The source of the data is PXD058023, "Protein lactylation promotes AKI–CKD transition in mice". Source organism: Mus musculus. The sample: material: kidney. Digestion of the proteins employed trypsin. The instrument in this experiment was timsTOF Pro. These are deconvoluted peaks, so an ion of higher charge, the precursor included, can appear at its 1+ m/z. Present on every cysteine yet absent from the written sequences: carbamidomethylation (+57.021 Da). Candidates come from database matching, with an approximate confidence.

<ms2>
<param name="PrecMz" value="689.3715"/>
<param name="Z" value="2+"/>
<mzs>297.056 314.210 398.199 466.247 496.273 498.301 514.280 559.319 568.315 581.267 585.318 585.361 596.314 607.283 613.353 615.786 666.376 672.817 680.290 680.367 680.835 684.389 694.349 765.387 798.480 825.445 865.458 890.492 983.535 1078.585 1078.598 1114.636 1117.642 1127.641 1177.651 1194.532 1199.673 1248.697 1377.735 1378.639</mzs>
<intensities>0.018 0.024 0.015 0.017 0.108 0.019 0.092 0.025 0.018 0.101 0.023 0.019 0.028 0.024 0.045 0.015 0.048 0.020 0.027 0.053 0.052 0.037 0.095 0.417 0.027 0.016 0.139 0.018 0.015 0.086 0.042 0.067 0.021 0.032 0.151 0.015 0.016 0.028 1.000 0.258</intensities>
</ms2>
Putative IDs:
#1 EAVK(+86.04)VAIDAGYR	very likely, 90%
Formula: C61H100N16O20
Mass error: -1.1 ppm
Share of listed intensity explained: 70%
From protein: aldose reductase (Akr1b10, Q8BIV6)
Location: 30-41
Precursor neutral mass: 1376.728 Da
Residues the ladder does not order: D8-A9, G10-R12
Peak identities: 1377.735 parent | 765.387 y(7) | 1177.651 y(10) | 496.273 b(4)-H2O | 581.267 y(5) | 694.349 y(6) | 514.280 b(4) | 1078.585 y(9) | 680.367 parent-H2O^2 | 666.376 b(6)-H2O | 613.353 b(5) | 684.389 b(6) | 1248.697 y(11) | 585.361 a(5) | 983.535 b(9)